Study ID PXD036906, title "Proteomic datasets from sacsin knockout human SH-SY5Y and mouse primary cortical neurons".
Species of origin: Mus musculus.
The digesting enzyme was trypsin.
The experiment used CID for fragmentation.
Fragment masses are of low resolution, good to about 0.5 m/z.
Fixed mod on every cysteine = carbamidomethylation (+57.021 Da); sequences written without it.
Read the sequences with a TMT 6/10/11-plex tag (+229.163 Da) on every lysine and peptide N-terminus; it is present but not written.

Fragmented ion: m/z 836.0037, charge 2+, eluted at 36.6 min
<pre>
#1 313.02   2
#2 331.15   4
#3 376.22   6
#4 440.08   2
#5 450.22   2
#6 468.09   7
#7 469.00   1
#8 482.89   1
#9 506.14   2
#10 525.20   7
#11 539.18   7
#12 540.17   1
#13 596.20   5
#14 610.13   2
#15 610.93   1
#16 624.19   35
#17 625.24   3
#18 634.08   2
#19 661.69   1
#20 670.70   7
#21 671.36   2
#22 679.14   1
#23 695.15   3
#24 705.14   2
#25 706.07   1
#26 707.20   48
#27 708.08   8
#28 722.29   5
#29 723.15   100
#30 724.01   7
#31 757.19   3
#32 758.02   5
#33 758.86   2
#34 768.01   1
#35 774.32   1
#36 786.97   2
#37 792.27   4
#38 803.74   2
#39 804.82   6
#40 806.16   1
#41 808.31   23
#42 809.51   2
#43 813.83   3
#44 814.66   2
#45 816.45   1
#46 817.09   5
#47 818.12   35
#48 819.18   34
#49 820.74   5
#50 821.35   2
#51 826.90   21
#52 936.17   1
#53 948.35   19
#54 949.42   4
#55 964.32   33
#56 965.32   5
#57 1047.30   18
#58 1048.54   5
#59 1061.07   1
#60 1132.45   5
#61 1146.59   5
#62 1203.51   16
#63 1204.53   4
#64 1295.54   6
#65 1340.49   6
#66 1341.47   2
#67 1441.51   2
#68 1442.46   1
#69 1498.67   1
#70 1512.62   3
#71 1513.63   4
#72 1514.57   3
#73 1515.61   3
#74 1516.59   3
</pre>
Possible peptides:
* THGVVIQPAYK | 99%
PTMs: only the fixed ones; Chemical formula: C72[13C]8H129N17[15N]2O19; Theoretical neutral mass: 1669.9921 Da; Precursor error: +0.4 ppm; Bonds covered: 9 of 10; Source protein: OX-2 membrane glycoprotein (Cd200, O54901); Species: Mus musculus; Measured neutral mass: 1669.993 Da; Order not fixed by the main ion series: I6-Q7
Peaks accounted for: 376.22 is y(1); 539.18 is y(2); 610.13 is y(3); 707.20 is y(4); 948.35 is y(6); 1047.30 is y(7); 1146.59 is y(8); 1203.51 is y(9); 1340.49 is y(10); 670.70 is y(10)(2+); 331.15 is b(1); 468.09 is b(2); 525.20 is b(3); 624.19 is b(4); 723.15 is b(5); 964.32 is b(7); 1132.45 is b(9); 1295.54 is b(10); 440.08 is a(2); 596.20 is a(4); 808.31 is a(6); 826.90 is precursor-18(2+); 469.00 is b(2)+i; 540.17 is y(2)+i; 625.24 is b(4)+i; 708.08 is y(4)+i; 724.01 is b(5)+i; 949.42 is y(6)+i; 965.32 is b(7)+i; 1204.53 is y(9)+i; 1341.47 is y(10)+i